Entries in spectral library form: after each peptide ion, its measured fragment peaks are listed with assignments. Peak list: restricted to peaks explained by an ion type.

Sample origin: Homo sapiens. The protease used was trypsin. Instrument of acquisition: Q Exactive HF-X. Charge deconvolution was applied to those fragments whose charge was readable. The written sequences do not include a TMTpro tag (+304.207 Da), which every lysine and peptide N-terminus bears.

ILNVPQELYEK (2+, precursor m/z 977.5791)
[226.119,10] "int(PQ)"
[305.214,45] "whole tag"
[355.162,16] "int(PQE)"
[390.304,38] "a1"
[418.299,80] "b1"
[451.321,68] "y1"
[531.384,25] "b2"
[580.364,25] "y2"
[617.432,11] "a3"
[645.427,100] "b3"
[716.501,25] "a4"
[743.429,24] "y3"
[744.496,83] "b4"
[856.511,16] "y4"
[985.557,11] "y5"
[1210.665,76] "y7"
Certainty: 0.99

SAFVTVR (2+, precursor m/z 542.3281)
[112.087,6] "imm. R-NH3"
[120.081,22] "imm. F"
[158.093,19] "y1-NH3"
[175.119,100] "y1"
[257.161,11] "y2-NH3"
[274.187,12] "y2"
[358.209,10] "y3-NH3"
[375.235,9] "y3"
[392.247,10] "b1"
[463.284,28] "b2"
[474.304,5] "y4"
[582.358,10] "a3"
[610.353,54] "b3"
[692.411,7] "y6"
[709.421,27] "b4"
[792.460,12] "b5-H2O"
[810.468,11] "b5"
[1083.649,42] "parent"
Certainty: 0.99